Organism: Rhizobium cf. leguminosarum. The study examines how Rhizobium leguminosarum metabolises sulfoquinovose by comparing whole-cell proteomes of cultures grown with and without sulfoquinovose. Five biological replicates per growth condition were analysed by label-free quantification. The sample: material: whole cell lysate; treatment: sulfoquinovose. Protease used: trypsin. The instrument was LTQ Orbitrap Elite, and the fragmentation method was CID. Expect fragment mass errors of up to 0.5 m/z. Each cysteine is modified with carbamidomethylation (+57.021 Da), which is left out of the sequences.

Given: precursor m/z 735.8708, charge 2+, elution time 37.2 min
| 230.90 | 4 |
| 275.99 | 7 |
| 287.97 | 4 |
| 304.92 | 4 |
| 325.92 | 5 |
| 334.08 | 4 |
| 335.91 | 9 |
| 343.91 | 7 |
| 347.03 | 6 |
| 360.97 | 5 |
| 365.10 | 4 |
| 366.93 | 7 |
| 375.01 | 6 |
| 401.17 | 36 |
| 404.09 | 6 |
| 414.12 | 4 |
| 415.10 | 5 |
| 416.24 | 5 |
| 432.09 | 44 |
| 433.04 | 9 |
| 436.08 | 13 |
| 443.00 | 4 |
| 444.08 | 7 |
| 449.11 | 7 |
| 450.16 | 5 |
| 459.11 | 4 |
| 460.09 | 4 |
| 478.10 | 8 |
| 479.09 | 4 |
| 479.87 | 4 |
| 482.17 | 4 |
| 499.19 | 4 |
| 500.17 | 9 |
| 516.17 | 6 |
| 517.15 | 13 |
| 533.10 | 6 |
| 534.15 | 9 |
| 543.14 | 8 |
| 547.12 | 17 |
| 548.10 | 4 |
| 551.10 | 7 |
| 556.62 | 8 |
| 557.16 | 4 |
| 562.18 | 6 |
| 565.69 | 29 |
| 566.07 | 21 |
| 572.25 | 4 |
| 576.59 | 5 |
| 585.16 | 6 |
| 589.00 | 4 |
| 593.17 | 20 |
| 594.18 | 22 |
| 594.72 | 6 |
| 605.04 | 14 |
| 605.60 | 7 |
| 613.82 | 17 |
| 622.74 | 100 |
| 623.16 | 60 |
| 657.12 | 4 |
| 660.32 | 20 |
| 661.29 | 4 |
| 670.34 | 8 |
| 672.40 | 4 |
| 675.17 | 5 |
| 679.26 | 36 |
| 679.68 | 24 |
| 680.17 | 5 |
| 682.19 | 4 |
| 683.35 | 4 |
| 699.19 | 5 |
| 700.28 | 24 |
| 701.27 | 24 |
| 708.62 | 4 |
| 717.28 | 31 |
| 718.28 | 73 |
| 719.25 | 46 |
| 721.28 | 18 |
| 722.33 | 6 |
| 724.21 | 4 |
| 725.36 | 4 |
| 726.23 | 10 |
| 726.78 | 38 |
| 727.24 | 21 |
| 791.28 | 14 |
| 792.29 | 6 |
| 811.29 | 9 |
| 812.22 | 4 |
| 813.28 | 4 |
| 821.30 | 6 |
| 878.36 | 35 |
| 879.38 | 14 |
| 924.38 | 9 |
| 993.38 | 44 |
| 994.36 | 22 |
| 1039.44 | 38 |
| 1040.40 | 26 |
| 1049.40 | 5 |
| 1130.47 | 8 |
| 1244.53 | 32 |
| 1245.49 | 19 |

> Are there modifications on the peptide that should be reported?
No modification to report.

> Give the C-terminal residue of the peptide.
R, that is, arginine.

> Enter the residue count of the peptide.
Number of residues: 14.

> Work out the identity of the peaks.
432.09 y(4); 547.12 y(5); 660.32 y(6); 791.28 y(7); 878.36 y(8); 993.38 y(9); 1130.47 y(10); 565.69 y(10)²⁺; 594.18 y(11)²⁺; 1244.53 y(12); 622.74 y(12)²⁺; 679.26 y(13)²⁺; 478.10 b(5); 593.17 b(6); 811.29 b(8); 924.38 b(9); 1039.44 b(10); 414.12 y(4)-H2O; 613.82 y(12)-H2O²⁺; 726.78 prec-H2O²⁺; 433.04 y(4) isotope; 479.09 b(5) isotope; 548.10 y(5) isotope; 661.29 y(6) isotope; 792.29 y(7) isotope; 812.22 b(8) isotope; 879.38 y(8) isotope; 994.36 y(9) isotope; 1040.40 b(10) isotope; 1245.49 y(12) isotope

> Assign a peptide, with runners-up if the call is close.
IIGGHDSMIDGTVR
Confidence: 0.99
Competing matches: none

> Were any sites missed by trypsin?
Count: 0.